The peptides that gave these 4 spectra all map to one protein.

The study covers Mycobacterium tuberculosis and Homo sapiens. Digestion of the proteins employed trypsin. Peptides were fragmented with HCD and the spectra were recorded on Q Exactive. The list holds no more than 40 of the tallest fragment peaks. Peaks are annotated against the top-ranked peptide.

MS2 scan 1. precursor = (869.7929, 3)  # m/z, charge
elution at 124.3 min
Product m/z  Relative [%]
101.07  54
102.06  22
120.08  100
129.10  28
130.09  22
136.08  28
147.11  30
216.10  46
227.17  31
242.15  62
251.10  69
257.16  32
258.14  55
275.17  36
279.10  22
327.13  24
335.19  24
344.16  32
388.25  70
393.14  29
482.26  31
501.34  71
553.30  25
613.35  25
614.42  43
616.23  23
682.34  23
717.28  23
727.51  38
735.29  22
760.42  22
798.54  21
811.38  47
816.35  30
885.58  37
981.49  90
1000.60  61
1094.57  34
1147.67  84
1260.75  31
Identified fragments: y1 +K = 147.11 | y2 +Q = 275.17 | y3 +L = 388.25 | y4 +L = 501.34 | y5 +L = 614.42 | y6 +L = 727.51 | y7 +A = 798.54 | y8 +S = 885.58 | y9 +D = 1000.60 | y10 +F = 1147.67 | y11 +L = 1260.75 | b8 = 735.29 | y1-H2O = 129.10 | y1-NH3 = 130.09 | y2-H2O = 257.16 | y2-NH3 = 258.14 | b4-H2O = 327.13 | b7-H2O = 616.23 | b8-H2O = 717.28 | b9-H2O = 816.35 | internal-SQ = 216.10 | internal-LL = 227.17 | internal-QL = 242.15 | internal-SQQ = 344.16 | Q immonium = 101.07 | E immonium = 102.06 | F immonium = 120.08
Interpretation: GTEGSMATVGLSQQLFDSALLLLQK
Confidence in the match: near certain

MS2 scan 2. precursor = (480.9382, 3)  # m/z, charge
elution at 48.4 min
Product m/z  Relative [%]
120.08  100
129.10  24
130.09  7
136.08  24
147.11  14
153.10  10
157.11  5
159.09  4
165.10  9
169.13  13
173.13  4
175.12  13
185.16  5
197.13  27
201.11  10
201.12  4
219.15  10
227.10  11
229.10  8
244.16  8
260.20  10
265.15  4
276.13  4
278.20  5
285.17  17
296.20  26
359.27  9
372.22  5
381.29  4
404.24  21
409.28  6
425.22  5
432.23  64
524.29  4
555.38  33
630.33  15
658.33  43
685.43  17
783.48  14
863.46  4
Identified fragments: y1 +K = 147.11 | y2 +L = 260.20 | y3 +V = 359.27 | y5 +PV = 555.38 | y5 2+ = 278.20 | y7 +PM = 783.48 | b2 +RQ = 285.17 | b3 +F = 432.23 | b4 2+ +P = 265.15 | b5 +E = 658.33 | y1-H2O = 129.10 | y1-NH3 = 130.09 | a3 = 404.24 | a5 = 630.33 | internal-PV-CO = 169.13 | internal-PV = 197.13 | internal-PM-CO = 201.11 | internal-PE = 227.10 | internal-PM = 229.10 | internal-QF = 276.13 | internal-PVV = 296.20 | internal-PVVL = 409.28 | internal-PMPV = 425.22 | internal-PMPVV = 524.29 | F immonium = 120.08
Interpretation: RQFPEPMPVVLK
Confidence in the match: near certain

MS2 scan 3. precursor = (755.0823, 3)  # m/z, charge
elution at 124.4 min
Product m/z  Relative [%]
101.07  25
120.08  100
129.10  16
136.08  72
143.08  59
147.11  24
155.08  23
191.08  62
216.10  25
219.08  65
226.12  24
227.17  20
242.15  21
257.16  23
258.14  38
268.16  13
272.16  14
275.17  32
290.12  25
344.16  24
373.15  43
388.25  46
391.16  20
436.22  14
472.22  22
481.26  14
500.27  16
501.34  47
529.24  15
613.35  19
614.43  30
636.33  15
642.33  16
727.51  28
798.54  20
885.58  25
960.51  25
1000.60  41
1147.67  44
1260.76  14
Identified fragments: y1 +K = 147.11 | y2 +Q = 275.17 | y3 +L = 388.25 | y4 +L = 501.34 | y5 +L = 614.43 | y6 +L = 727.51 | y7 +A = 798.54 | y8 +S = 885.58 | y9 +D = 1000.60 | y10 +F = 1147.67 | y11 +L = 1260.76 | b2 +SM = 219.08 | b3 +A = 290.12 | b4 +T = 391.16 | y1-H2O = 129.10 | y2-H2O = 257.16 | y2-NH3 = 258.14 | b4-H2O = 373.15 | b5-H2O = 472.22 | b6-H2O = 529.24 | b7-H2O = 642.33 | a2 = 191.08 | internal-SQ = 216.10 | internal-LL = 227.17 | internal-QL = 242.15 | internal-ATV = 272.16 | internal-SQQ = 344.16 | Q immonium = 101.07 | F immonium = 120.08
Interpretation: SMATVGLSQQLFDSALLLLQK
Confidence in the match: near certain

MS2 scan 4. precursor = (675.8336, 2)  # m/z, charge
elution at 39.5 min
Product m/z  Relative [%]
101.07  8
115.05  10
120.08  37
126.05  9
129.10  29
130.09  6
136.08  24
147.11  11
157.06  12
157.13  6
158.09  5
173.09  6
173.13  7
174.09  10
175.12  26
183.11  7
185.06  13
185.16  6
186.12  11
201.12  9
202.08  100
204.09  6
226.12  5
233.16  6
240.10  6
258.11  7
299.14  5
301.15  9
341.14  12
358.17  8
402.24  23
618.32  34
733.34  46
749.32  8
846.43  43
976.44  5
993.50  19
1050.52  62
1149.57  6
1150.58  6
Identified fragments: y1 +R = 175.12 | y3 +QV = 402.24 | y7 = 846.43 | y8 +F = 993.50 | y9 +G = 1050.52 | y10 +V = 1149.57 | b2 +SN = 202.08 | b3 +V = 301.15 | b4 +G = 358.17 | b6 +FI = 618.32 | b7 +D = 733.34 | y1-NH3 = 158.09 | b2-NH3 = 185.06 | b4-NH3 = 341.14 | a2 = 174.09 | Q immonium = 101.07 | F immonium = 120.08 | y10 13C = 1150.58
Interpretation: SNVGFIDTDQVR
Confidence in the match: near certain

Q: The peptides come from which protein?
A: BPI fold-containing family B member 2 (BPIFB2, Q8N4F0, Homo sapiens).

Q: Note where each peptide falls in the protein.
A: GTEGSMATVGLSQQLFDSALLLLQK (249-273), SMATVGLSQQLFDSALLLLQK (253-273), RQFPEPMPVVLK (306-317), SNVGFIDTDQVR (392-403).

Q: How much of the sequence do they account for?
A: The covered part amounts to 49 of 458 residues (11%).